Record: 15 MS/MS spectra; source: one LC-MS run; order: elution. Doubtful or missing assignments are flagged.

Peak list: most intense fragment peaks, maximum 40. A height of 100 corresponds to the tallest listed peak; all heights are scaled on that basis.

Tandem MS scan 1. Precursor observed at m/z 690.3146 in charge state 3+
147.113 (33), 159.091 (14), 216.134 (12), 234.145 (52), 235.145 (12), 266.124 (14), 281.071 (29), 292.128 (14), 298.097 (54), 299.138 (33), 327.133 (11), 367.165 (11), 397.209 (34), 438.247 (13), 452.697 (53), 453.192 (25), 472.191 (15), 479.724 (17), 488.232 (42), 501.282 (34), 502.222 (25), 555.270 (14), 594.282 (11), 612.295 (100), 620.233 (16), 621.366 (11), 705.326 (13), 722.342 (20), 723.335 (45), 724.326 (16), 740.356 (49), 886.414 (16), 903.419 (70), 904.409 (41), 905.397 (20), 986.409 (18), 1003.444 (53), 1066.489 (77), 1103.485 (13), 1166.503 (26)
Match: C(cam)HAGH(cam)LNGVYYQGGTYSK 0.70
Interpreted peaks:
  147.113 y1
  216.134 y2-H2O
  234.145 y2
  266.124 internal-HAG
  292.128 internal-YQ
  298.097 b2
  299.138 internal-YY-CO
  327.133 internal-YY
  367.165 b6^2
  397.209 y3
  452.697 b8^2
  502.222 b9^2
  555.270 y5
  594.282 y6-H2O
  612.295 y6
  620.233 b5
  722.342 y7-H2O
  723.335 y7-NH3
  740.356 y7
  886.414 y16^2
  903.419 y8
  986.409 b9-NH3
  1003.444 b9
  1066.489 y9
  1166.503 b10

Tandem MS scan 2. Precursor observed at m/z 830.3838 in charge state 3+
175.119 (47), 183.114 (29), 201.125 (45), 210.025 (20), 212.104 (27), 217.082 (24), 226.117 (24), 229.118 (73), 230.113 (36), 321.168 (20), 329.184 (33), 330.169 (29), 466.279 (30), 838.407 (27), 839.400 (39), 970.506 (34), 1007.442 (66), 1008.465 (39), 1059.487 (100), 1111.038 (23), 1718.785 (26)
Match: IDTQ(deam)DIEASHYRGYGNSDYKR 0.60 or IDTQDIEASHYRGYGNSDYKR as its M+1 isotope 0.20
A deamidated peptide is hard to tell from a heavier isotope of the unmodified one.
Taxon: Homo sapiens
Interpreted peaks for the leading candidate:
  175.119 y1
  201.125 a2
  217.082 internal-DT
  229.118 b2
  330.169 b3
  466.279 y3
  839.400 y7
  1059.487 y9

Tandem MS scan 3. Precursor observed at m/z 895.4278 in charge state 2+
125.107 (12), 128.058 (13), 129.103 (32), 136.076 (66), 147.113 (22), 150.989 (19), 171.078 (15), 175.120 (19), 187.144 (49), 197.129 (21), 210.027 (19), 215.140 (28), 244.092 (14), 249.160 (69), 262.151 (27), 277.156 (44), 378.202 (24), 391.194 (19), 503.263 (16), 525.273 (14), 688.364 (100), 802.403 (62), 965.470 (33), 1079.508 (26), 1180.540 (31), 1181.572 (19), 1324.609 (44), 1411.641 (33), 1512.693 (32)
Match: LYTSNVTWDPHHYR as its M+1 isotope 0.75
Interpreted peaks:
  136.076 immonium Y
  175.120 y1
  249.160 a2
  277.156 b2
  378.202 b3
  965.470 b8
  1324.609 y10
  1411.641 y11
  1512.693 y12

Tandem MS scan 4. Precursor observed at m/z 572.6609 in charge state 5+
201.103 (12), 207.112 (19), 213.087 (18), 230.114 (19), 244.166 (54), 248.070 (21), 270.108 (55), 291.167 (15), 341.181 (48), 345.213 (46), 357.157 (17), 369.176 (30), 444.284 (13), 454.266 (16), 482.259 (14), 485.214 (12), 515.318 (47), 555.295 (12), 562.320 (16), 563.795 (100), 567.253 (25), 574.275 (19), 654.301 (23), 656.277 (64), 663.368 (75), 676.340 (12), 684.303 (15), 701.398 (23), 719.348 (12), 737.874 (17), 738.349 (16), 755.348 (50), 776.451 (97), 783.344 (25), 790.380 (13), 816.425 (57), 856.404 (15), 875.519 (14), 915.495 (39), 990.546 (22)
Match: (ac)-WQQGNVFSC(cam)SVM(ox)HEALHNHYTQK 0.35
Interpreted peaks:
  201.103 a1
  357.157 b2
  485.214 b3
  656.277 b5
  676.340 y5
  755.348 b6
  790.380 y6

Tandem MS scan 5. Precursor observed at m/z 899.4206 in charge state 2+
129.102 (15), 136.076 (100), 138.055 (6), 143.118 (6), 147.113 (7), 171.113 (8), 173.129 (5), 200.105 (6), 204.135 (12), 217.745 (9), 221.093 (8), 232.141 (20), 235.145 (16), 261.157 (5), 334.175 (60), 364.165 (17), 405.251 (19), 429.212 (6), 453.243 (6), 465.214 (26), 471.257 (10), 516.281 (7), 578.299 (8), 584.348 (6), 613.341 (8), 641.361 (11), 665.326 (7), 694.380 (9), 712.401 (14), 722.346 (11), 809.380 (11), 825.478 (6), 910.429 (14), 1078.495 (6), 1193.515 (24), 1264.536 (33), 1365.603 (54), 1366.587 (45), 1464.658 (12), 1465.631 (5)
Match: LGYVTADGE(-h2o)TSGSITC(cam)GK 0.55 or LGYVTAD(-h2o)GETSGSITC(cam)GK 0.35
The site of the modification is ambiguous.
Taxon: Homo sapiens
Interpreted peaks for the leading candidate:
  129.102 y1-H2O
  136.076 immonium Y
  143.118 a2
  147.113 y1
  171.113 b2
  204.135 y2
  221.093 internal-GY
  334.175 b3
  364.165 y3
  465.214 y4
  516.281 b5-H2O
  578.299 y5
  665.326 y6
  722.346 y7
  809.380 y8
  910.429 y9
  1078.495 y11
  1193.515 y12
  1264.536 y13
  1365.603 y14
  1464.658 y15

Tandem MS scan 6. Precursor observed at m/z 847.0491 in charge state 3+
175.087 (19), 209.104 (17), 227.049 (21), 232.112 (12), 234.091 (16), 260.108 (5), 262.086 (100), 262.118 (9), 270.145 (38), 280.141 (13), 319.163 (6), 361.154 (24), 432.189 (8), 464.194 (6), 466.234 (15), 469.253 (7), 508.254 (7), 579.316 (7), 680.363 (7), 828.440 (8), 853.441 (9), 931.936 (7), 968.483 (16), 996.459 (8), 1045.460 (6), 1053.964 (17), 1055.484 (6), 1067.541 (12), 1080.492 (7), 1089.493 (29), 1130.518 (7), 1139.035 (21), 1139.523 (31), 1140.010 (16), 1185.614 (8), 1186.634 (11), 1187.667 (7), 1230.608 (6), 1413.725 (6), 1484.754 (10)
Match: TC(cam)VADESAENC(cam)DK(me3)SLHTLFGDK 0.35
Interpreted peaks:
  232.112 internal-C(cam)V-CO
  234.091 a2
  260.108 internal-C(cam)V
  262.086 b2
  319.163 y3
  361.154 b3
  432.189 b4
  466.234 y4
  579.316 y5
  680.363 y6
  1045.460 y18-H2O^2
  1130.518 b20-H2O^2
  1139.523 b20^2
  1187.667 y10

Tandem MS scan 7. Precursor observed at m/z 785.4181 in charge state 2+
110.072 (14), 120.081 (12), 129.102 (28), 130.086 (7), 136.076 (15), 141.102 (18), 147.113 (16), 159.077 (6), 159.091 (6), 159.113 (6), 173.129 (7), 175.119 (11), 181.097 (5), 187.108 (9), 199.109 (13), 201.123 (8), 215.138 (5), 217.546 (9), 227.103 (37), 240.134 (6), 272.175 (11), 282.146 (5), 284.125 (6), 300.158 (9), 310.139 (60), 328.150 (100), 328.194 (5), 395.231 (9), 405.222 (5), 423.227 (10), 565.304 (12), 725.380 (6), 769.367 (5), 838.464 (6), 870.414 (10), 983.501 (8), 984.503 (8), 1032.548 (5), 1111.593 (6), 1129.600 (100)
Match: (+26)-EATIPGHLNSYTIK 0.85
Taxon: Homo sapiens
Interpreted peaks:
  110.072 immonium H
  129.102 y1-H2O
  130.086 y1-NH3
  136.076 immonium Y
  147.113 y1
  199.109 a2
  215.138 internal-TI
  227.103 b2
  300.158 a3
  310.139 b3-H2O
  328.150 b3
  405.222 internal-IPGH
  423.227 b8^2
  565.304 y10^2
  725.380 y6
  838.464 y7
  1032.548 y9
  1111.593 y10-H2O
  1129.600 y10

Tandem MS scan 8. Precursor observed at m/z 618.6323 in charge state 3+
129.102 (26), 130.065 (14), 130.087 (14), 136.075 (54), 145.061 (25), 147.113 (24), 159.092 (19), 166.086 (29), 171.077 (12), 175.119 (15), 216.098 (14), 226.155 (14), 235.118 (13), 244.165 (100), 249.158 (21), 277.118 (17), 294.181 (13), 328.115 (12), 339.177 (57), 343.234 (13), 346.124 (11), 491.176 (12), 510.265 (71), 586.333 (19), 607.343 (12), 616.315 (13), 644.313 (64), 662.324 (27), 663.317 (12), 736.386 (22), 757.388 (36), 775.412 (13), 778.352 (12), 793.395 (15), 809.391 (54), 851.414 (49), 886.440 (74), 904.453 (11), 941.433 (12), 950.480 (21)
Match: SGAQATWTELPW(ox)PHEK 0.30 or SGAQATWTELP(ox)WPHEK 0.05
The site of the modification is ambiguous.
Interpreted peaks for the leading candidate:
  129.102 y1-H2O
  130.087 y1-NH3
  145.061 b2
  147.113 y1
  159.092 immonium W
  216.098 b3
  510.265 y4
  809.391 y6

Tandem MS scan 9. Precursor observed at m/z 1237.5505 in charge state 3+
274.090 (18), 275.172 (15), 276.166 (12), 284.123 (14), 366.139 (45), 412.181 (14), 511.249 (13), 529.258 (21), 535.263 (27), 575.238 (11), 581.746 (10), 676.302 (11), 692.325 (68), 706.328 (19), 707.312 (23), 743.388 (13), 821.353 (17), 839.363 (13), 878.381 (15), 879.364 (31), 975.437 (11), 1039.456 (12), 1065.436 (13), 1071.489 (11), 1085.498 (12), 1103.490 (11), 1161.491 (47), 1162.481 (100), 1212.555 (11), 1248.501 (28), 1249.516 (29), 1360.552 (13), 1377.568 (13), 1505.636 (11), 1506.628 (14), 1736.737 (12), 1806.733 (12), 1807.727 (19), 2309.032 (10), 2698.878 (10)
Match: ADDKVYPGEQYTYM(ox)LLATEEQSPGEGDGN(deam)C(cam)VTR 0.70
Interpreted peaks:
  276.166 y2
  284.123 internal-PGE
  412.181 b4-H2O
  511.249 b5-H2O
  529.258 b5
  535.263 y4
  581.746 y11^2
  692.325 b6
  707.312 y6
  839.363 b14^2
  879.364 y8
  975.437 b9
  1065.436 y10
  1085.498 b10-H2O
  1103.490 b10
  1162.481 y11
  1249.516 y12
  1360.552 y13-NH3
  1377.568 y13
  1506.628 y14
  1736.737 y16
  1807.727 y17

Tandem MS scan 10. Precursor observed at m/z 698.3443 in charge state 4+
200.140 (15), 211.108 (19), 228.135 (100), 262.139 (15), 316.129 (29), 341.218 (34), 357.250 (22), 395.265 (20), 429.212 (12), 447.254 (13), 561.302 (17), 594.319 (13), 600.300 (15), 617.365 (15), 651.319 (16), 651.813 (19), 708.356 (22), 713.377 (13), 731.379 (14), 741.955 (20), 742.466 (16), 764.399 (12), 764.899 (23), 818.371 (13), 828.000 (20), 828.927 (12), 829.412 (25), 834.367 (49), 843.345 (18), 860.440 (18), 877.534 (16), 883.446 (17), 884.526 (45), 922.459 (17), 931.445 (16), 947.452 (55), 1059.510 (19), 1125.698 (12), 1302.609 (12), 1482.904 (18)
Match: SM(ox)GGKEDLIWELLN(deam)QAQEHFGKDK 0.70 or SM(ox)GGKEDLIWELLNQ(deam)AQEHFGKDK 0.20 or SM(ox)GGKEDLIWELLNQAQEHFGKDK as its M+1 isotope 0.10
Taxon: Homo sapiens
Interpreted peaks for the leading candidate:
  262.139 y2
  429.212 internal-IWE
  447.254 y4
  594.319 y5
  651.813 y11^2
  708.356 y12^2
  713.377 y6-H2O
  731.379 y6
  764.899 y13^2
  829.412 y14^2
  834.367 b8
  860.440 y7
  922.459 y15^2
  947.452 b9
  1059.510 y9
  1302.609 y11

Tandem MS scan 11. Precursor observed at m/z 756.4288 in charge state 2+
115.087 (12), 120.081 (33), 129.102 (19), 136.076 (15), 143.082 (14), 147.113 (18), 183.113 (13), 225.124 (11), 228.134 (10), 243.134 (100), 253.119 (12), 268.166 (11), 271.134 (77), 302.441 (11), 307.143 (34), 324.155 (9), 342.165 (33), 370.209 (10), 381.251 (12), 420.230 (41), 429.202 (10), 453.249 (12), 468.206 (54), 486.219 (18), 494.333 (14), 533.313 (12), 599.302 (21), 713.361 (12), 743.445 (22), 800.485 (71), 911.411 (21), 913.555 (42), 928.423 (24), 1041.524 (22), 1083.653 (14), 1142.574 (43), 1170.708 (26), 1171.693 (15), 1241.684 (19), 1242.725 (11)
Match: (ac)-DIASGLIGPLIIC(cam)K 0.80
Interpreted peaks:
  129.102 y1-H2O
  147.113 y1
  243.134 a2
  253.119 b2-H2O
  268.166 internal-IGP
  271.134 b2
  307.143 y2
  324.155 b3-H2O
  342.165 b3
  381.251 internal-LIGP
  420.230 y3
  429.202 b4
  468.206 b5-H2O
  486.219 b5
  533.313 y4
  599.302 b6
  743.445 y6
  800.485 y7
  913.555 y8
  1083.653 y10
  1170.708 y11

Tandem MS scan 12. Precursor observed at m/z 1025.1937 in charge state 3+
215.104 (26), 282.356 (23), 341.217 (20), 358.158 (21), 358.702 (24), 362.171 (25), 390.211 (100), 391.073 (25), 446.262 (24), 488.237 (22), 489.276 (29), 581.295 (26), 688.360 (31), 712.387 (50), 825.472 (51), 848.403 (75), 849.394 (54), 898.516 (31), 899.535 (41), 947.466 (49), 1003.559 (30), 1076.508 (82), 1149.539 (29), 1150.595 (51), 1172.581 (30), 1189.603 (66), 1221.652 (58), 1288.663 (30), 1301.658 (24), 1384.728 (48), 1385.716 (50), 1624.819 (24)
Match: AILEDLGLPLTSDDALM(ox)VLEVC(cam)QAVSQR as its M+1 isotope 0.85
Taxon: Homo sapiens
Interpreted peaks:
  358.158 internal-LED
  390.211 y3
  489.276 y4
  688.360 y6
  712.387 b7
  825.472 b8
  848.403 y7
  947.466 y8
  1076.508 y9
  1172.581 y10-NH3
  1189.603 y10
  1288.663 y11

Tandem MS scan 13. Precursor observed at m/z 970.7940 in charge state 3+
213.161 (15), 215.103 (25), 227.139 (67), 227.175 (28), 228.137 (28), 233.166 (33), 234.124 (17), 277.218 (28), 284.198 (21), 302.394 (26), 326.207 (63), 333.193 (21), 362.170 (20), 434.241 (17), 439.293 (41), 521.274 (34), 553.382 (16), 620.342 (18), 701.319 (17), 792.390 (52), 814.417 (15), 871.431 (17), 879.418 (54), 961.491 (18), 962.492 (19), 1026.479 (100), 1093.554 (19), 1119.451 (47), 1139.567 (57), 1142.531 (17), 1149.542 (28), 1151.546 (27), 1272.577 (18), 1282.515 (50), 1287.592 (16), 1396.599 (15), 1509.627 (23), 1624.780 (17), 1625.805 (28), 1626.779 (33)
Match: ILEDM(ox)QEEDYLNFILFSGDVSTWK as its M+2 isotope 0.98
Taxon: Homo sapiens
Interpreted peaks:
  215.103 internal-DV
  227.175 b2
  333.193 y2
  434.241 y3
  521.274 y4
  620.342 y5
  792.390 y7
  879.418 y8
  1026.479 y9
  1119.451 b9
  1139.567 y10
  1282.515 b10
  1509.627 b12

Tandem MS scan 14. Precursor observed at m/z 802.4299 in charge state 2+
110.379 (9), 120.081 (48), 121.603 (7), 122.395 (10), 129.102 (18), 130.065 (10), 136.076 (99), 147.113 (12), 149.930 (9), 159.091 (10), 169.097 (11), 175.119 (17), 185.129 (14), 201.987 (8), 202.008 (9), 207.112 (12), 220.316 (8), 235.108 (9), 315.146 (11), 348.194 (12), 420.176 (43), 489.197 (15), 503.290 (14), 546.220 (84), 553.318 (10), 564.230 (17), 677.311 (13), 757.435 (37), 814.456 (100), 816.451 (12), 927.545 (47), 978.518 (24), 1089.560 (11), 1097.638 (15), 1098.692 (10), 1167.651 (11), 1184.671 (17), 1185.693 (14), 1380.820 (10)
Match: (fo)-DLYSGLIGPLIVC(cam)R 0.90
Taxon: Homo sapiens
Interpreted peaks:
  136.076 immonium Y
  175.119 y1
  420.176 b3
  489.197 b4-H2O
  546.220 b5-H2O
  564.230 b5
  677.311 b6
  757.435 y6
  814.456 y7
  927.545 y8
  1097.638 y10
  1167.651 y11-NH3
  1184.671 y11

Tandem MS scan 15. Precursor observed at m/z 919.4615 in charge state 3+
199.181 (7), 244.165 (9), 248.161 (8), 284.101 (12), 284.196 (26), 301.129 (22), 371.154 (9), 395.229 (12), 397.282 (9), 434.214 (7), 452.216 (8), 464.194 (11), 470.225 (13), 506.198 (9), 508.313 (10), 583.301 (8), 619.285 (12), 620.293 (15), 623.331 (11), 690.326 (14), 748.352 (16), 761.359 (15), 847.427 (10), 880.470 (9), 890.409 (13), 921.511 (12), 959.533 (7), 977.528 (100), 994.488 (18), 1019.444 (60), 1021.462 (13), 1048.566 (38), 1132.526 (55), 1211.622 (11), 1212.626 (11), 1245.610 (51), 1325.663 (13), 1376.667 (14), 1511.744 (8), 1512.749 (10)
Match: unknown

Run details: Derived from Homo sapiens. Human fingertip amputations were treated with a silicone finger cap with a reservoir from which wound fluid was collected at regular intervals during regeneration. Wound fluid proteomes were profiled by gel-based LC-MS/MS to characterize four clinically defined regeneration phases (coagulation, hypergranulation, proliferation, epithelialization). Each wound fluid sample was separated on a gel and cut into several regions that were measured separately. Experimental condition: material: wound fluid; clinical group: fingertip amputation wound; treatment: silicone finger cap. Peptides were generated by digestion with trypsin. What were the spectra measured on? Q Exactive HF.